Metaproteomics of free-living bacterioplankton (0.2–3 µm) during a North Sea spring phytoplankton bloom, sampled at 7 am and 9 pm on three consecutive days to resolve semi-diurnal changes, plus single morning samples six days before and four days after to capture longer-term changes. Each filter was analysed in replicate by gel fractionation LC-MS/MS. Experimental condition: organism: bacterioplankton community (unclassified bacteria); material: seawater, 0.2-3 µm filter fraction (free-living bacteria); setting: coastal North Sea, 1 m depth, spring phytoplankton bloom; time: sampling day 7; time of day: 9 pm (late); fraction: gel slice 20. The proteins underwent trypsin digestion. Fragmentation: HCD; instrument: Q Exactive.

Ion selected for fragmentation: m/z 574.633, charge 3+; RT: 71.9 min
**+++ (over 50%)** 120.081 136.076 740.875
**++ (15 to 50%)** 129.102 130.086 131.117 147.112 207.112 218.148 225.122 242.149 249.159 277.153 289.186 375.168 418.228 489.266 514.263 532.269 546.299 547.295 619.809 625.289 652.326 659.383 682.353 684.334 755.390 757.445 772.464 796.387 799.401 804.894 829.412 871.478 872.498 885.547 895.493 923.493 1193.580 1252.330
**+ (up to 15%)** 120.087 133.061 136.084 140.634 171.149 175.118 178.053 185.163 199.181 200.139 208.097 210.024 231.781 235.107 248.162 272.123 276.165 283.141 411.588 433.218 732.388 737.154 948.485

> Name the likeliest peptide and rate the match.
LQIERDPAFYAEAAK
Confidence: confident, 99%

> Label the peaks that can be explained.
y13 2+ 740.875 | Imm-Y 136.076 | Imm-F 120.081 | b2 242.149 | y5 489.266 | b8 923.493 | y7 799.401 | y1-H2O 129.102 | y3 289.186 | y2 218.148 | y1 147.112 | b2-NH3 225.122 | y6 652.326 | y14-NH3 2+ 796.387 | a8 895.493 | y12 2+ 684.334 | y1-NH3 130.086 | y4 418.228 | internal IERD 514.263 | y14 2+ 804.894 | b6 755.390 | y11 2+ 619.809 | internal YA-CO 207.112 | internal YA 235.107 | internal AEA 272.123 | y2-H2O 200.139

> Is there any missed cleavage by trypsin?
1 in total, after R5.